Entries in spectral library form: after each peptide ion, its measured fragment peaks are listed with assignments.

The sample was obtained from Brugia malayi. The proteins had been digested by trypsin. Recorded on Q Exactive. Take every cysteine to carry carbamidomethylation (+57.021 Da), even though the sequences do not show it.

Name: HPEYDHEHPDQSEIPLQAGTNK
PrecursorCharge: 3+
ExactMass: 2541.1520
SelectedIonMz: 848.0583
peaks:
- x: 101.071
  relInt: 9
  annotation: "immonium Q"
- x: 102.055
  relInt: 2
  annotation: "immonium E"
- x: 110.071
  relInt: 100
  annotation: "immonium H"
- x: 120.081
  relInt: 8
- x: 129.066
  relInt: 2
  annotation: "internal-AG"
- x: 129.102
  relInt: 20
  annotation: "y1-H2O"
- x: 130.086
  relInt: 3
  annotation: "y1-NH3"
- x: 147.113
  relInt: 5
  annotation: "y1"
- x: 155.081
  relInt: 2
- x: 162.102
  relInt: 3
- x: 183.076
  relInt: 2
- x: 183.149
  relInt: 7
  annotation: "internal-IP-CO"
- x: 185.092
  relInt: 3
  annotation: "internal-PD-CO"
- x: 199.108
  relInt: 7
  annotation: "internal-PE-CO"
- x: 200.103
  relInt: 3
  annotation: "internal-QA"
- x: 209.092
  relInt: 3
  annotation: "internal-PE-H2O"
- x: 211.143
  relInt: 6
  annotation: "internal-IP"
- x: 213.087
  relInt: 6
  annotation: "internal-PD"
- x: 216.098
  relInt: 3
  annotation: "internal-QS"
- x: 221.103
  relInt: 2
- x: 225.098
  relInt: 2
- x: 226.118
  relInt: 8
- x: 227.103
  relInt: 5
  annotation: "internal-PE"
- x: 230.113
  relInt: 4
  annotation: "internal-AGT"
- x: 235.119
  relInt: 29
  annotation: "b2"
- x: 239.114
  relInt: 2
  annotation: "internal-HE-CO"
- x: 244.129
  relInt: 5
  annotation: "y2-NH3"
- x: 249.098
  relInt: 2
  annotation: "internal-HE-H2O"
- x: 261.155
  relInt: 9
  annotation: "y2"
- x: 267.109
  relInt: 5
  annotation: "internal-HE"
- x: 323.135
  relInt: 3
- x: 332.135
  relInt: 3
- x: 339.202
  relInt: 10
  annotation: "internal-PLQ"
- x: 341.145
  relInt: 9
  annotation: "internal-PDQ"
- x: 346.151
  relInt: 13
  annotation: "b3-H2O"
- x: 362.203
  relInt: 3
  annotation: "y3"
- x: 382.136
  relInt: 2
  annotation: "internal-DHE"
- x: 386.157
  relInt: 3
- x: 410.167
  relInt: 2
- x: 410.240
  relInt: 2
  annotation: "internal-PLQA"
- x: 416.156
  relInt: 4
  annotation: "internal-YDH"
- x: 419.224
  relInt: 8
  annotation: "y4"
- x: 490.261
  relInt: 10
  annotation: "y5"
- x: 500.207
  relInt: 3
- x: 505.194
  relInt: 6
  annotation: "internal-PEYD"
- x: 514.204
  relInt: 3
  annotation: "b8-H2O^2"
- x: 523.211
  relInt: 4
  annotation: "b8^2"
- x: 529.226
  relInt: 2
- x: 545.197
  relInt: 3
  annotation: "internal-EYDH"
- x: 557.220
  relInt: 5
  annotation: "internal-PDQSE"
- x: 560.724
  relInt: 2
- x: 614.257
  relInt: 3
  annotation: "a5"
- x: 620.244
  relInt: 4
  annotation: "b10-H2O^2"
- x: 624.242
  relInt: 6
  annotation: "b5-H2O"
- x: 629.247
  relInt: 4
  annotation: "b10^2"
- x: 642.252
  relInt: 6
  annotation: "b5"
- x: 670.304
  relInt: 2
  annotation: "internal-PDQSEI"
- x: 674.243
  relInt: 3
- x: 682.256
  relInt: 2
- x: 684.271
  relInt: 2
  annotation: "b11-H2O^2"
- x: 718.787
  relInt: 3
- x: 723.779
  relInt: 2
- x: 731.403
  relInt: 2
  annotation: "y7"
- x: 737.297
  relInt: 2
- x: 744.302
  relInt: 2
- x: 749.378
  relInt: 5
  annotation: "y14^2"
- x: 761.299
  relInt: 3
  annotation: "b6-H2O"
- x: 771.292
  relInt: 5
  annotation: "internal-PEYDHE"
- x: 778.317
  relInt: 2
- x: 783.304
  relInt: 3
- x: 792.310
  relInt: 3
  annotation: "b13-H2O^2"
- x: 792.805
  relInt: 4
  annotation: "b13-NH3^2"
- x: 796.700
  relInt: 2
- x: 801.316
  relInt: 4
  annotation: "b13^2"
- x: 801.814
  relInt: 4
  annotation: "b13^2 13C"
- x: 802.372
  relInt: 8
  annotation: "y21^3"
- x: 802.702
  relInt: 15
  annotation: "y21^3 13C"
- x: 811.301
  relInt: 2
- x: 811.434
  relInt: 3
  annotation: "y8-NH3"
- x: 817.907
  relInt: 2
  annotation: "y15^2"
- x: 828.456
  relInt: 22
  annotation: "y8"
- x: 836.054
  relInt: 2
- x: 842.052
  relInt: 24
  annotation: "p-H2O^3"
- x: 842.387
  relInt: 42
  annotation: "p-NH3^3"
- x: 843.856
  relInt: 2
- x: 857.858
  relInt: 4
  annotation: "b14^2"
- x: 858.359
  relInt: 7
  annotation: "b14^2 13C"
- x: 862.348
  relInt: 2
- x: 880.356
  relInt: 6
  annotation: "a7"
- x: 890.340
  relInt: 6
  annotation: "b7-H2O"
- x: 908.352
  relInt: 11
  annotation: "b7"
- x: 950.960
  relInt: 3
  annotation: "y17^2"
- x: 1027.397
  relInt: 6
  annotation: "b8-H2O"
- x: 1045.411
  relInt: 9
  annotation: "b8"
- x: 1154.530
  relInt: 3
  annotation: "y20^2"
- x: 1155.023
  relInt: 5
  annotation: "y20^2 13C"
- x: 1203.053
  relInt: 4
  annotation: "y21^2"
- x: 1239.463
  relInt: 2
- x: 1497.745
  relInt: 6
  annotation: "y14"
- x: 1843.587
  relInt: 2
Probability: 99%

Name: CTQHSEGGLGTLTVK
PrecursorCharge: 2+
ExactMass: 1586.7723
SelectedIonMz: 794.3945
peaks:
- x: 101.071
  relInt: 27
  annotation: "immonium Q"
- x: 102.055
  relInt: 21
  annotation: "immonium E"
- x: 110.071
  relInt: 100
  annotation: "immonium H"
- x: 120.080
  relInt: 18
- x: 126.054
  relInt: 8
- x: 127.086
  relInt: 12
- x: 129.066
  relInt: 7
- x: 129.102
  relInt: 58
  annotation: "y1-H2O"
- x: 130.049
  relInt: 9
- x: 130.064
  relInt: 7
- x: 130.086
  relInt: 42
  annotation: "y1-NH3"
- x: 133.042
  relInt: 25
  annotation: "a1"
- x: 133.366
  relInt: 5
- x: 136.075
  relInt: 14
- x: 138.054
  relInt: 7
- x: 143.081
  relInt: 17
- x: 147.075
  relInt: 7
- x: 147.112
  relInt: 63
  annotation: "y1"
- x: 153.065
  relInt: 19
- x: 155.081
  relInt: 8
- x: 158.091
  relInt: 6
- x: 159.076
  relInt: 12
  annotation: "internal-GT"
- x: 171.075
  relInt: 28
- x: 173.128
  relInt: 18
  annotation: "internal-TV-CO"
- x: 175.118
  relInt: 11
- x: 183.112
  relInt: 6
  annotation: "internal-TV-H2O"
- x: 185.091
  relInt: 9
- x: 187.143
  relInt: 6
  annotation: "internal-TL-CO"
- x: 189.068
  relInt: 9
- x: 195.086
  relInt: 6
- x: 197.127
  relInt: 13
  annotation: "internal-TL-H2O"
- x: 199.106
  relInt: 6
- x: 201.122
  relInt: 13
  annotation: "internal-TV"
- x: 211.143
  relInt: 5
- x: 213.085
  relInt: 6
- x: 215.138
  relInt: 12
  annotation: "internal-TL"
- x: 217.080
  relInt: 7
  annotation: "internal-SE"
- x: 220.118
  relInt: 8
- x: 221.102
  relInt: 18
- x: 225.097
  relInt: 10
  annotation: "internal-HS"
- x: 234.089
  relInt: 18
  annotation: "a2"
- x: 243.132
  relInt: 7
- x: 244.074
  relInt: 9
  annotation: "b2-H2O"
- x: 246.179
  relInt: 26
  annotation: "y2"
- x: 249.097
  relInt: 15
- x: 254.149
  relInt: 9
- x: 260.158
  relInt: 5
- x: 261.099
  relInt: 8
- x: 262.084
  relInt: 15
  annotation: "b2"
- x: 285.154
  relInt: 7
  annotation: "internal-GGLG"
- x: 290.079
  relInt: 6
- x: 336.127
  relInt: 9
- x: 337.186
  relInt: 7
- x: 347.226
  relInt: 31
  annotation: "y3"
- x: 355.195
  relInt: 10
- x: 372.129
  relInt: 24
  annotation: "b3-H2O"
- x: 390.143
  relInt: 12
  annotation: "b3"
- x: 412.219
  relInt: 6
- x: 460.309
  relInt: 6
  annotation: "y4"
- x: 471.705
  relInt: 9
- x: 499.205
  relInt: 21
  annotation: "a4"
- x: 527.201
  relInt: 22
  annotation: "b4"
- x: 553.273
  relInt: 7
- x: 560.266
  relInt: 10
- x: 564.312
  relInt: 8
- x: 599.818
  relInt: 8
  annotation: "y12^2"
- x: 608.310
  relInt: 7
- x: 612.308
  relInt: 11
- x: 614.233
  relInt: 12
  annotation: "b5"
- x: 618.380
  relInt: 7
  annotation: "y6"
- x: 653.791
  relInt: 8
- x: 654.848
  relInt: 6
  annotation: "y13-H2O^2"
- x: 662.797
  relInt: 16
  annotation: "b13-H2O^2"
- x: 671.804
  relInt: 6
  annotation: "b13^2"
- x: 725.260
  relInt: 7
  annotation: "b6-H2O"
- x: 743.271
  relInt: 8
  annotation: "b6"
- x: 754.362
  relInt: 6
- x: 772.375
  relInt: 8
- x: 776.380
  relInt: 11
- x: 785.384
  relInt: 36
  annotation: "p-H2O^2"
- x: 785.877
  relInt: 45
  annotation: "p-NH3^2"
- x: 799.112
  relInt: 6
- x: 839.307
  relInt: 7
  annotation: "b8-H2O"
- x: 839.388
  relInt: 14
- x: 840.391
  relInt: 14
- x: 845.502
  relInt: 16
  annotation: "y9"
- x: 857.316
  relInt: 26
  annotation: "b8"
- x: 917.445
  relInt: 7
- x: 970.399
  relInt: 18
  annotation: "b9"
- x: 974.545
  relInt: 10
  annotation: "y10"
- x: 1024.484
  relInt: 7
- x: 1027.421
  relInt: 15
  annotation: "b10"
- x: 1061.577
  relInt: 30
  annotation: "y11"
- x: 1110.451
  relInt: 15
  annotation: "b11-H2O"
- x: 1128.466
  relInt: 10
  annotation: "b11"
- x: 1198.624
  relInt: 15
  annotation: "y12"
- x: 1260.976
  relInt: 7
- x: 1427.333
  relInt: 6
- x: 1444.621
  relInt: 6
- x: 1550.265
  relInt: 6
Probability: 99%